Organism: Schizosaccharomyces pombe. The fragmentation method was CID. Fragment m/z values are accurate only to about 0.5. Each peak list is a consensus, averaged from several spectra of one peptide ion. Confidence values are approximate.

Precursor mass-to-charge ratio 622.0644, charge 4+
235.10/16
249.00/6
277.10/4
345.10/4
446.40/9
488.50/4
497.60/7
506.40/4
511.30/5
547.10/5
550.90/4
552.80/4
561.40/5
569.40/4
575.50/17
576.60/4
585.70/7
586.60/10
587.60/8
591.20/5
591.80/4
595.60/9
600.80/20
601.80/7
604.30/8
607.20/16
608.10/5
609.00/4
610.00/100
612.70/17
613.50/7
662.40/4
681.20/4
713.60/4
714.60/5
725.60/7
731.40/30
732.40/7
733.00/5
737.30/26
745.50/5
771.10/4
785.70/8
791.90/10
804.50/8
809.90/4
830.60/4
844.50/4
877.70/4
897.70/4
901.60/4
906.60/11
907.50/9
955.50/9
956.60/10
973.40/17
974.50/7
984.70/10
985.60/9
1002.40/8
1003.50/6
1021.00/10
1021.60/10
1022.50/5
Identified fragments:
y4 446.40
y5 575.50
y7 731.40
y8 830.60
y9 901.60
y14++ 733.00
y20+++ 737.30
b2 277.10
b6 745.50
b8 1021.60
b16++ 906.60
y10-H2O 984.70
y12-H2O++ 610.00
y5 iso1 576.60
y7 iso1 732.40
b8 iso1 1022.50
Assignment: IYESDHYIIDPHTAVGVETGLR [firm]
Chemical formula: C111H169N29O36
Calculated monoisotopic mass: 2484.2285 Da
Bonds covered: 9 of 21
Residues whose order the peaks leave open: I1-Y2, E3-H6, Y7-I8, I9-T13, T19-R22